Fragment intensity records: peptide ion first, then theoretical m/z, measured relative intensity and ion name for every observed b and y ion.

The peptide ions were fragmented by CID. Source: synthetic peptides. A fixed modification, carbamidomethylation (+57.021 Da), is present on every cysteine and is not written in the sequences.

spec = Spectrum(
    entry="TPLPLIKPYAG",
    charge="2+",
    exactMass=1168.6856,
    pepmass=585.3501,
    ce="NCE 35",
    ms2=[(199.108, 30, "b2"), (312.192, 250, "b3"), (324.689, 20, "y6++"), (381.231, 10, "y7++"), (407.193, 40, "y4"), (409.245, 20, "b4"), (429.758, 280, "y8++"), (486.300, 539, "y9++"), (512.315, 30, "b9++"), (522.329, 40, "b5"), (535.287, 160, "y5"), (547.834, 60, "b10++"), (635.413, 120, "b6"), (648.372, 90, "y6"), (761.456, 90, "y7"), (763.508, 40, "b7"), (858.508, 999, "y8"), (971.592, 80, "y9"), (1023.624, 20, "b9")]
)

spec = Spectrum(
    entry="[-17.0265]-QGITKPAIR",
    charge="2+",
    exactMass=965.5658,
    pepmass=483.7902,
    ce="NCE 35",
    ms2=[(169.061, 10, "b2"), (175.119, 80, "y1"), (282.145, 60, "b3"), (288.203, 20, "y2"), (292.698, 50, "y5++"), (343.221, 50, "y6++"), (359.240, 50, "y3"), (383.193, 240, "b4"), (399.763, 40, "y7++"), (456.293, 999, "y4"), (511.287, 50, "b5"), (584.388, 250, "y5"), (608.340, 20, "b6"), (679.377, 20, "b7"), (685.436, 100, "y6"), (792.461, 40, "b8")]
)

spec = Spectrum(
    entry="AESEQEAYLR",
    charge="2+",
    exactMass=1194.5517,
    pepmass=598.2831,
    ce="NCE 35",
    ms2=[(175.119, 140, "y1"), (201.087, 10, "b2"), (288.119, 779, "b3"), (326.177, 40, "y5++"), (390.206, 80, "y6++"), (417.162, 300, "b4"), (451.266, 999, "y3"), (454.727, 10, "y7++"), (498.243, 80, "y8++"), (522.303, 689, "y4"), (545.220, 360, "b5"), (562.765, 310, "y9++"), (651.346, 649, "y5"), (674.263, 160, "b6"), (745.300, 290, "b7"), (779.405, 529, "y6"), (908.363, 689, "b8"), (1021.447, 240, "b9")]
)

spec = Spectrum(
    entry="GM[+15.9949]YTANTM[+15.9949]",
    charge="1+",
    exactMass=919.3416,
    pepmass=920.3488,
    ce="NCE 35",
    ms2=[(368.127, 45, "b3"), (381.144, 288, "y3"), (452.181, 439, "y4"), (469.175, 106, "b4"), (540.212, 318, "b5"), (553.229, 379, "y5"), (654.255, 409, "b6"), (716.292, 620, "y6"), (755.303, 999, "b7"), (863.327, 91, "y7")]
)

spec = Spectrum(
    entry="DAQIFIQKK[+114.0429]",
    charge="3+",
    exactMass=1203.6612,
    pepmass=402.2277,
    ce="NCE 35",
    ms2=[(187.071, 300, "b2"), (195.129, 30, "y2++"), (259.158, 40, "y3++"), (261.156, 170, "y1"), (315.130, 170, "b3"), (315.700, 210, "y4++"), (389.251, 669, "y2"), (428.214, 100, "b4"), (445.777, 999, "y6++"), (472.764, 30, "b8++"), (509.806, 869, "y7++"), (517.309, 240, "y3"), (575.282, 100, "b5"), (630.393, 160, "y4"), (688.366, 20, "b6"), (777.462, 50, "y5")]
)

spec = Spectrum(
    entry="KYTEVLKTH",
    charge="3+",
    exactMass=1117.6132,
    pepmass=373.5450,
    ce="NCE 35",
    ms2=[(156.077, 20, "y1"), (257.124, 40, "y2"), (299.190, 130, "y5++"), (311.166, 10, "b5++"), (367.708, 999, "b6++"), (385.219, 80, "y3"), (414.235, 90, "y7++"), (482.279, 20, "b8++"), (495.766, 320, "y8++"), (498.303, 80, "y4"), (522.256, 50, "b4"), (597.372, 20, "y5"), (621.324, 20, "b5"), (726.414, 20, "y6")]
)

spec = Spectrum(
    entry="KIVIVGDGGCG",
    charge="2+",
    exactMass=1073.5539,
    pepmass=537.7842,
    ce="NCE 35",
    ms2=[(236.070, 50, "y2"), (242.186, 20, "b2"), (293.091, 20, "y3"), (341.255, 230, "b3"), (350.113, 90, "y4"), (454.339, 519, "b4"), (465.140, 40, "y5"), (500.268, 310, "b10++"), (522.161, 999, "y6"), (553.407, 979, "b5"), (610.429, 50, "b6"), (621.230, 649, "y7"), (725.456, 170, "b7"), (734.314, 440, "y8"), (782.477, 40, "b8"), (833.382, 70, "y9"), (839.499, 80, "b9")]
)

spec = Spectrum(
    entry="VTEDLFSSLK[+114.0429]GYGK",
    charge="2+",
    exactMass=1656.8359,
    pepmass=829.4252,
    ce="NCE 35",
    ms2=[(330.166, 20, "b3"), (367.198, 50, "y3"), (424.219, 460, "y4"), (445.193, 90, "b4"), (477.256, 10, "y8++"), (550.790, 30, "y9++"), (558.277, 100, "b5"), (607.332, 40, "y10++"), (617.819, 10, "b10++"), (646.330, 20, "b11++"), (664.846, 60, "y11++"), (666.357, 400, "y5"), (705.345, 150, "b6"), (727.862, 10, "b12++"), (729.367, 210, "y12++"), (756.372, 80, "b13++"), (779.441, 320, "y6"), (792.377, 100, "b7"), (866.473, 370, "y7"), (879.409, 30, "b8"), (953.505, 999, "y8"), (992.494, 90, "b9"), (1100.573, 789, "y9"), (1213.658, 150, "y10"), (1234.631, 300, "b10"), (1291.653, 40, "b11"), (1328.684, 100, "y11"), (1454.716, 210, "b12"), (1457.727, 50, "y12"), (1511.738, 70, "b13")]
)